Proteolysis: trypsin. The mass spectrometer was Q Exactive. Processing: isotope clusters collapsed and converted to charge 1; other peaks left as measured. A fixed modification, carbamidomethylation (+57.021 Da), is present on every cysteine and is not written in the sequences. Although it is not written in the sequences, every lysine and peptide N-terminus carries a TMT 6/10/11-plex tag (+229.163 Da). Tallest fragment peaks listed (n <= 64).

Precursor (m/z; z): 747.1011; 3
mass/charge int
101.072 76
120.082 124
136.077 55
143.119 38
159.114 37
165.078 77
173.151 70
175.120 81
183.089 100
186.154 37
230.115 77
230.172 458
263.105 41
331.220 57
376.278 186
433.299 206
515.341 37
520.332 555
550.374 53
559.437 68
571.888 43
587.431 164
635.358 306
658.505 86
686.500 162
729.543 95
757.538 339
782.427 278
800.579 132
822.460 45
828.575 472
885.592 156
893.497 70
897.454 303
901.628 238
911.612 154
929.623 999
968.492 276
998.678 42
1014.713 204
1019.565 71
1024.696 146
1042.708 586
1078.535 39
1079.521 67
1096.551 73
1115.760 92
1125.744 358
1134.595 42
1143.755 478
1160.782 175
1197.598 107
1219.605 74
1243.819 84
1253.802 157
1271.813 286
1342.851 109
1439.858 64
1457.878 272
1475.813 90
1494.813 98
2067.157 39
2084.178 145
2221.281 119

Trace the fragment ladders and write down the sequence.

The precursor m/z of 747.1011 at charge 3+ translates to a neutral mass of 2238.281 Da.

y ions in order from the C-terminus, measured from water plus a proton (19.018):
y1 376.278: +357.260 = K(+229.16)
y2 433.299: +57.021 = G
y3 520.332: +87.033 = S
y4 635.358: +115.026 = D
y5 782.427: +147.069 = F
y6 897.454: +115.027 = D
y7 968.492: +71.038 = A
y8 1096.551: +128.059 = Q
y9 1197.598: +101.047 = T
Remainder from the last y ion to MH+: 1041.69 = an open gap

b fragments, read from the N-terminus, starting with one proton (1.007):
b1 587.431: +586.424 = K(+229.16) with the terminal +229.16
b2 686.500: +99.069 = V
b3 757.538: +71.038 = A
b4 828.575: +71.037 = A
b5 929.623: +101.048 = T
b6 1042.708: +113.085 = L/I
b7 1143.755: +101.047 = T
b8 1271.813: +128.058 = Q
b9 1342.851: +71.038 = A
b10 1457.878: +115.027 = D

With a calculated mass of 2238.283 Da, KVAATLTQADFDSGK is the matched peptide. These steps cannot tell L from I.

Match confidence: confident
Identified fragments: 376.28 (y1+), 433.30 (y2+), 520.33 (y3+), 635.36 (y4+), 782.43 (y5+), 897.45 (y6+), 968.49 (y7+), 1096.55 (y8+), 1197.60 (y9+), 587.43 (b1+), 686.50 (b2+), 757.54 (b3+), 828.58 (b4+), 929.62 (b5+), 1042.71 (b6+), 1143.76 (b7+), 1271.81 (b8+), 1342.85 (b9+), 1457.88 (b10+), 1078.54 (y8-H2O+), 1079.52 (y8-NH3+), 911.61 (b5-H2O+), 1024.70 (b6-H2O+), 1125.74 (b7-H2O+), 1253.80 (b8-H2O+), 1439.86 (b10-H2O+), 559.44 (a1+), 658.51 (a2+), 729.54 (a3+), 800.58 (a4+), 901.63 (a5+), 1014.71 (a6+), 1115.76 (a7+), 1243.82 (a8+), 230.12 (int. TQ), 263.11 (int. DF), 101.07 (imm. Q), 120.08 (imm. F), 230.17 (cleaved tag)